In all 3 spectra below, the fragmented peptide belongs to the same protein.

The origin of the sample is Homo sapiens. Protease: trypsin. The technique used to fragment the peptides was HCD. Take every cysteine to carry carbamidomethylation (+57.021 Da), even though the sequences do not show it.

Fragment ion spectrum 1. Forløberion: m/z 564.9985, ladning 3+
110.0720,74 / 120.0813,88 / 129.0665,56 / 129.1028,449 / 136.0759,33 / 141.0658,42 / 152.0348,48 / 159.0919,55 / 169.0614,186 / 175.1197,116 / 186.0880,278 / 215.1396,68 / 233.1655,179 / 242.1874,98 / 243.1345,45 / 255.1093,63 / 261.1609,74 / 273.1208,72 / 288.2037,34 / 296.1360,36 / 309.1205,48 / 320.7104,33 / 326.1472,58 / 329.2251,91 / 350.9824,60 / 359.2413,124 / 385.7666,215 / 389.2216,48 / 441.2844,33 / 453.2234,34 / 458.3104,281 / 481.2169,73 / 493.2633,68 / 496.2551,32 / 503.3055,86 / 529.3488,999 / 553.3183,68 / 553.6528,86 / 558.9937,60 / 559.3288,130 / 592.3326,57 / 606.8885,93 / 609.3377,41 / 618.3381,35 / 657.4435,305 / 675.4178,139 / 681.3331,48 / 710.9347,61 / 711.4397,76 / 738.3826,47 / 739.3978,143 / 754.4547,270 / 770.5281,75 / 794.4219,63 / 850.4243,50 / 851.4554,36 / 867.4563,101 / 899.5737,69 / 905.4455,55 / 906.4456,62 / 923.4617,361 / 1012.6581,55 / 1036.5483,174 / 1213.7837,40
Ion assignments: 175.1197 [y1 +R] | 288.2037 [y2 +L] | 359.2413 [y3 +A] | 458.3104 [y4 +V] | 529.3488 [y5 +A] | 657.4435 [y6 +K] | 329.2251 [y6^2] | 770.5281 [y7 +I] | 385.7666 [y7^2] | 899.5737 [y8 +E] | 1012.6581 [y9 +L] | 606.8885 [y11^2 +SL] | 675.4178 [y12^2 +H] | 710.9347 [y13^2 +A] | 754.4547 [y14^2 +S] | 503.3055 [y14^3] | 186.0880 [b2 +GQ] | 273.1208 [b3 +S] | 481.2169 [b5 +AH] | 681.3331 [b7 +SL] | 794.4219 [b8 +L] | 923.4617 [b9 +E] | 1036.5483 [b10 +I] | 618.3381 [b12^2 +KA] | 441.2844 [y4-17] | 320.7104 [y6-17^2] | 169.0614 [b2-17] | 255.1093 [b3-18] | 326.1472 [b4-18] | 905.4455 [b9-18] | 609.3377 [b12-18^2] | 453.2234 [a5] | 558.9937 [precursor-18^3] | 559.3288 [precursor-17^3] | 215.1396 [int. LE-28] | 242.1874 [int. IK] | 243.1345 [int. LE] | 296.1360 [int. SAH] | 110.0720 [immonium H] | 711.4397 [y13^2 M+1] | 906.4456 [b9-18 M+1]
Sequence: GQSAHSLLEIKAVALR (confidence 0.99)

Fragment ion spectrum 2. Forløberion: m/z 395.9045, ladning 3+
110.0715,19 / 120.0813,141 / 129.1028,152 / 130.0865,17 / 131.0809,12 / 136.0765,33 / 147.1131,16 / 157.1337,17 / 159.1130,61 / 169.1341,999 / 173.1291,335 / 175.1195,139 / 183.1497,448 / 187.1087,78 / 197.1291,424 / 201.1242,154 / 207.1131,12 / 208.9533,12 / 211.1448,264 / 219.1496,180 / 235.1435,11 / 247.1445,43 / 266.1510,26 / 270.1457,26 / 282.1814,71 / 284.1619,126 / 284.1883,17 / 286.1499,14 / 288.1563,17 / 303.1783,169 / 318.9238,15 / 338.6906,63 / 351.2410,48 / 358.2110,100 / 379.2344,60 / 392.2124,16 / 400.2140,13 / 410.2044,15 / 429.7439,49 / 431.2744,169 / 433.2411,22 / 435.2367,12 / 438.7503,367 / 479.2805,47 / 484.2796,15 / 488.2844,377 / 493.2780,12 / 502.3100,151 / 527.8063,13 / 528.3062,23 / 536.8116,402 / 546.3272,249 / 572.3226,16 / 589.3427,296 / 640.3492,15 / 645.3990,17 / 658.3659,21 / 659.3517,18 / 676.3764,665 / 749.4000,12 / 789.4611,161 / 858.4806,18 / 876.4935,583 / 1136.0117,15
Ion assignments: 175.1195 [y1 +R] | 303.1783 [y2 +Q] | 431.2744 [y3 +K] | 502.3100 [y4 +A] | 589.3427 [y5 +S] | 676.3764 [y6 +S] | 338.6906 [y6^2] | 789.4611 [y7 +L] | 876.4935 [y8 +S] | 438.7503 [y8^2] | 488.2844 [y9^2 +V] | 536.8116 [y10^2 +P] | 358.2110 [y10^3] | 211.1448 [b2 +LP] | 286.1499 [y2-17] | 572.3226 [y5-17] | 658.3659 [y6-18] | 659.3517 [y6-17] | 858.4806 [y8-18] | 429.7439 [y8-18^2] | 479.2805 [y9-18^2] | 527.8063 [y10-18^2] | 379.2344 [b4-18] | 183.1497 [a2] | 159.1130 [int. VS-28] | 169.1341 [int. PV-28] | 173.1291 [int. SL-28] | 187.1087 [int. VS] | 197.1291 [int. PV] | 201.1242 [int. SL] | 266.1510 [int. PVS-18] | 270.1457 [int. SLS-18] | 284.1619 [int. PVS] | 288.1563 [int. SLS] | 484.2796 [int. PVSLS]
Sequence: LPVSLSSAKQR (confidence 0.99)

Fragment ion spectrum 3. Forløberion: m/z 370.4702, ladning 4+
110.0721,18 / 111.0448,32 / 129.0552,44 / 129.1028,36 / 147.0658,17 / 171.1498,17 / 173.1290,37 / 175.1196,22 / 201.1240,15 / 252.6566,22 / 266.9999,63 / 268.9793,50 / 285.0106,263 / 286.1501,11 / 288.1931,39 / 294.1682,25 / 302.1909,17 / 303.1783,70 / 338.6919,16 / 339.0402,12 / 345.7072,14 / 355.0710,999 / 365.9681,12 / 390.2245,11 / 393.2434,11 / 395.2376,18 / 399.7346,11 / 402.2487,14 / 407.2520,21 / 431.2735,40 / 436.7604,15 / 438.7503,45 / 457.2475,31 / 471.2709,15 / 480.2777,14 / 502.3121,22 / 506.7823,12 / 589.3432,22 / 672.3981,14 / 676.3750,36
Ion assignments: 175.1196 [y1 +R] | 303.1783 [y2 +Q] | 431.2735 [y3 +K] | 502.3121 [y4 +A] | 589.3432 [y5 +S] | 676.3750 [y6 +S] | 338.6919 [y6^2] | 395.2376 [y7^2 +L] | 438.7503 [y8^2 +S] | 294.1682 [b2 +HR] | 407.2520 [b3 +L] | 252.6566 [b4^2 +P] | 302.1909 [b5^2 +V] | 345.7072 [b6^2 +S] | 402.2487 [b7^2 +L] | 286.1501 [y2-17] | 390.2245 [b3-17] | 672.3981 [b6-18] | 393.2434 [b7-18^2] | 436.7604 [b8-18^2] | 480.2777 [b9-18^2] | 365.9681 [precursor-18^4] | 110.0721 [immonium H]
Sequence: HRLPVSLSSAKQR (confidence 0.99)

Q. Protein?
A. Fibroblast growth factor 19 (FGF19, O95750).

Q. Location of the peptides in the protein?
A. GQSAHSLLEIKAVALR (73-88), HRLPVSLSSAKQR (139-151), LPVSLSSAKQR (141-151).

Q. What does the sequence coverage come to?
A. 13%, that is 29 of 216 residues.